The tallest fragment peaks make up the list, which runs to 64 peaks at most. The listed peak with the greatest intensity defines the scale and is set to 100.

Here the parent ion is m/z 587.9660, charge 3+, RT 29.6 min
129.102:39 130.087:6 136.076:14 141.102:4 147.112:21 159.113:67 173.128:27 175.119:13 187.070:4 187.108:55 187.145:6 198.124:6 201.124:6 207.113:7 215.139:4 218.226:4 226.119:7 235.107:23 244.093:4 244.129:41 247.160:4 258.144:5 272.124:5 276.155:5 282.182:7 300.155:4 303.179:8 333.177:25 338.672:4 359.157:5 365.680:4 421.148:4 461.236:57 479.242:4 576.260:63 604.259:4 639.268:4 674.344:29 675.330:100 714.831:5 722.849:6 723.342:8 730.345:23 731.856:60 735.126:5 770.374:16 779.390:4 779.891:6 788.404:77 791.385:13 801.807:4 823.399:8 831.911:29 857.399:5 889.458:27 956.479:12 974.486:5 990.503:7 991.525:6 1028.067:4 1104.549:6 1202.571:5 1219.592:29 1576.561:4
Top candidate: VSIN[Deamidated]KDNTTIVDGAGEK - secure
Modifications: deamidation on N4
Elemental formula: C73H124N20O30
Bond coverage: 15 of 16
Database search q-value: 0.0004
Protein: Chaperonin GroEL (groEL1, A1B877)
Position in protein: 323-339
Neutral mass: 1760.876 Da
Peak annotations: y7+ at 675.330, y8+ at 788.404, a2+ at 159.113, y6+ at 576.260, y14++ at 731.856, y5+ at 461.236, b2+ at 187.108, internal-N[Deamidated]K at 244.129, y1-H2O+ at 129.102, y13++ at 674.344, y12+ at 1219.592, y16++ at 831.911, internal-SI-CO at 173.128, y9+ at 889.458, y3+ at 333.177, y1+ at 147.112, b9-H2O+ at 956.479, y16-NH3++ at 823.399, y14-NH3++ at 723.342, y10+ at 990.503, b3-H2O+ at 282.182, y14-H2O++ at 722.849, y15-NH3++ at 779.891, y11+ at 1104.549, internal-TI-CO at 187.145, y1-NH3+ at 130.087, internal-SI at 201.124, internal-VDG at 272.124, y2-H2O+ at 258.144, internal-N[Deamidated]KD at 359.157, y12-NH3+ at 1202.571, y2+ at 276.155, b9+ at 974.486, y15-H2O++ at 779.390, internal-TI at 215.139, internal-GE at 187.070, internal-DGA at 244.093

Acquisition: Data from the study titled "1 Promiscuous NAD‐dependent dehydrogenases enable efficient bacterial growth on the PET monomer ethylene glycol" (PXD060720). Origin (species): Paracoccus denitrificans SD1. Enzymatic digestion was performed using trypsin. The peptide ions were fragmented by HCD; the mass spectrometer was Orbitrap Exploris 480.